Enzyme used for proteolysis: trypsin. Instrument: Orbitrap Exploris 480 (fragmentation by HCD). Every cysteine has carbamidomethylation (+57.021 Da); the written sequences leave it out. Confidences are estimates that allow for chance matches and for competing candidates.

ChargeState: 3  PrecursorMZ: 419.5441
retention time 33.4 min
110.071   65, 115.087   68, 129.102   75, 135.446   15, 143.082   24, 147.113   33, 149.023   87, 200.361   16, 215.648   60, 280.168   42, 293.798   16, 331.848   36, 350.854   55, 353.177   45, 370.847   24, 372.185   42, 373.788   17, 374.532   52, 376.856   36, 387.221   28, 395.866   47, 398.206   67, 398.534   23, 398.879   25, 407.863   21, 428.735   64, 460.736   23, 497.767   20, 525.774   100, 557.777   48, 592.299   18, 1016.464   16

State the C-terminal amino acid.
Residue: arginine (R).

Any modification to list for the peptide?
Reportable modification: yes; oxidation on M5.

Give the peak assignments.
y3++ +VRR 215.65, y4++ +E 280.17, y6++ +VD 387.22, y7++ +M(ox) 460.74, y8+++ +H 353.18, y9++ +G 557.78, y9+++ 372.19, y10+++ +A 395.87, b2 +AA 143.08, y7-CH4SO++ 428.74, y9-CH4SO++ 525.77, a2 115.09, Imm-H 110.07

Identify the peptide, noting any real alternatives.
AAGHM(ox)VDEVRR [99%]